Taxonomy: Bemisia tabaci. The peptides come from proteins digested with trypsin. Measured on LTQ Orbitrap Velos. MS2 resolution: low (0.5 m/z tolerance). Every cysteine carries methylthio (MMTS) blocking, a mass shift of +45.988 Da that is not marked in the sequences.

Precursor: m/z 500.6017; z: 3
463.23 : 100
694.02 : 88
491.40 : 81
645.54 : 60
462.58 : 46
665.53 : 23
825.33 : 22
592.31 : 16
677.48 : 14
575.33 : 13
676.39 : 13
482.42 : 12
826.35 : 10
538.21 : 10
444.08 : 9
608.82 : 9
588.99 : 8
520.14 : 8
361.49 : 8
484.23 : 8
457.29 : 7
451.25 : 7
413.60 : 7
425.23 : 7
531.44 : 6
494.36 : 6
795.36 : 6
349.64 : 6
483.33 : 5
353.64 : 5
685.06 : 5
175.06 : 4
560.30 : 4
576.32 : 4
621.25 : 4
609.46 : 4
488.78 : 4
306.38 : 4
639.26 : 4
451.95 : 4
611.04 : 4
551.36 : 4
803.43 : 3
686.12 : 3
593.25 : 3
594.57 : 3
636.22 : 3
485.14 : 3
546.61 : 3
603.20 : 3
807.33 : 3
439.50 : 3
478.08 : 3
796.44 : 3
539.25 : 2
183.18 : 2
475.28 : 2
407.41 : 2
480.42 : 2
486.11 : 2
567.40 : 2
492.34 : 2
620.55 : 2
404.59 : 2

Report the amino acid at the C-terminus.
Lysine (K).

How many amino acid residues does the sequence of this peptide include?
Its length is 13 residues.

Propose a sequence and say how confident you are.
LPLDLNELSDKDK
Match probability: 99%

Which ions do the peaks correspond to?
463.23 → y12(3+)
694.02 → y12(2+)
645.54 → y11(2+)
592.31 → y5
677.48 → b12(2+)
575.33 → y5-17
588.99 → y10(2+)
795.36 → b7
576.32 → y5-17 iso1
593.25 → y5 iso1
796.44 → b7 iso1
183.18 → a2

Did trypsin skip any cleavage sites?
Yes, 1; the enzyme did not cut after K11.

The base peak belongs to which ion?
Peak at m/z 463.23, assigned y12(3+): the last 12 residues (PLDLNELSDKDK), charge 3+.

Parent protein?
39S ribosomal protein L55, mitochondrial (BEMITA_LOCUS9339, A0A9P0CE27), residues 56 to 68.